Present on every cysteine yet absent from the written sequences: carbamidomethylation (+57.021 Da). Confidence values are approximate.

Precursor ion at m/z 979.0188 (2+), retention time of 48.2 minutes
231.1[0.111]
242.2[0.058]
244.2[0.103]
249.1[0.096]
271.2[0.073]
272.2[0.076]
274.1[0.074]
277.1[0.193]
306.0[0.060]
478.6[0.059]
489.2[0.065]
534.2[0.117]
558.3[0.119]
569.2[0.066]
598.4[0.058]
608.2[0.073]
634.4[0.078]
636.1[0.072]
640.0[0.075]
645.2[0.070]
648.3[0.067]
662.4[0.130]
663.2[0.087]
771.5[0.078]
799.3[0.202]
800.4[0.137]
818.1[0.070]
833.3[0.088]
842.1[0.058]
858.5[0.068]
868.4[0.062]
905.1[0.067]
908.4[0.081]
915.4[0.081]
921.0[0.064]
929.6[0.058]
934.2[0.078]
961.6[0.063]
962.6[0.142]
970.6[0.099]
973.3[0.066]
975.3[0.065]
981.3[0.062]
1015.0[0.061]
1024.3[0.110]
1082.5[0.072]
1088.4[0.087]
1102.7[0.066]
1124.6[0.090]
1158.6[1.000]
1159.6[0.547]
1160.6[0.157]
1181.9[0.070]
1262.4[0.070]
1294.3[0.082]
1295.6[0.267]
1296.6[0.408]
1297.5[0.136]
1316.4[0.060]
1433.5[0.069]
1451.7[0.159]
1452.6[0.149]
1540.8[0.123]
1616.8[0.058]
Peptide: KLTYGVHPVEVAEEVMR, probability 99%
Mods: none
Chemical formula: C87H141N23O26S
Monoisotopic mass: 1956.0139 Da
Mass error: +4.7 ppm
Share of listed intensity explained: 44%
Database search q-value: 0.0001
Organism: Homo sapiens
Residues whose order the peaks leave open: T3-Y4, G5-V6, P8-E10, V11-E13, E14-V15, M16-R17
Peak assignments:
- b2, 242.2
- y2, 306.0
- b4-NH3, 489.2
- y4, 534.2
- a6, 634.4
- b6, 662.4
- a7, 771.5
- b7, 799.3
- y7, 833.3
- y15^2, 858.5
- a8, 868.4
- y16^2, 915.4
- b10, 1124.6
- y10, 1158.6
- y10 isotope, 1159.6
- y11, 1295.6
- y13, 1451.7
- y13 isotope, 1452.6

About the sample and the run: Sample source (organism): Homo sapiens. Recorded for this sample: material: skeletal muscle biopsy; clinical group: healthy (no neuromuscular disorder); extract: whole tissue protein lysate, tryptic digest. Digestion: trypsin. Mass spectrometer Orbitrap Fusion Lumos, fragmentation HCD. Fragment m/z values are accurate only to about 0.5.